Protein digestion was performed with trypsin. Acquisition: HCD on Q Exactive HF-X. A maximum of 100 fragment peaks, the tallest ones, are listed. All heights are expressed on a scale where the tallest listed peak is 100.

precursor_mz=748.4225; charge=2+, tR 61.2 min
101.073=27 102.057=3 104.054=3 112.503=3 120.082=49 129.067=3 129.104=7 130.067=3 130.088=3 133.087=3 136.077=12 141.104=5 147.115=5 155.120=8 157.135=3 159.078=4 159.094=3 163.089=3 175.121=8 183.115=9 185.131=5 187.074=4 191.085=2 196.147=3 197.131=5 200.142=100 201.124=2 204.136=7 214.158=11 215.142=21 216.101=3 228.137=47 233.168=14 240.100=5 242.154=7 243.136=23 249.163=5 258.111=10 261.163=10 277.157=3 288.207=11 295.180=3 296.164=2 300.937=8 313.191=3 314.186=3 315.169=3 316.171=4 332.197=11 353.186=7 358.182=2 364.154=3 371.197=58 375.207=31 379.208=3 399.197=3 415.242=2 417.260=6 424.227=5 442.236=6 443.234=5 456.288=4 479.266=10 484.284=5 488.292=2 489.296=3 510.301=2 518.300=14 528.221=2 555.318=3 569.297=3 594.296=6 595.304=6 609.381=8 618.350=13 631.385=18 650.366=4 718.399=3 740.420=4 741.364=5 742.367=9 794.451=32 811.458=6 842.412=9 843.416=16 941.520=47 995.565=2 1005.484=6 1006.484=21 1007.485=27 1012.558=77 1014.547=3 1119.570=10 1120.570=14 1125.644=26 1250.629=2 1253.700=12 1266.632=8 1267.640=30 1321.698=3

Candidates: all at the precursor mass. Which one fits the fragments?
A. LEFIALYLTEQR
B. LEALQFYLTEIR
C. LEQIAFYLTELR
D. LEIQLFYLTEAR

Best fit: C

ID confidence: very strong
Peak identities: Q immonium = 101.073, E immonium = 102.057, F immonium = 120.082, Y immonium = 136.077, y1 = 175.121, a2 = 215.142, b2 = 243.136, y2 = 288.207, internal QIA = 313.191, b3-H2O = 353.186, b3 = 371.197, internal FYL = 424.227, internal EQIA = 442.236, a4 = 456.288, b4 = 484.284, y4 = 518.300, b5 = 555.318, y10-H2O²⁺ = 618.350, y5 = 631.385, y6 = 794.451, y7 = 941.520, y8 = 1012.558, y9 = 1125.644, y10 = 1253.700
Probably mixed in: NIFLYTFDFQGK/2 at m/z 746.89, with y1 = 147.115, y2 = 204.136, b2 = 228.137, y3 = 332.197, b3 = 375.207, y4 = 479.266, b4 = 488.292, y5 = 594.296, y6 = 741.364, y7 = 842.412, y8 = 1005.484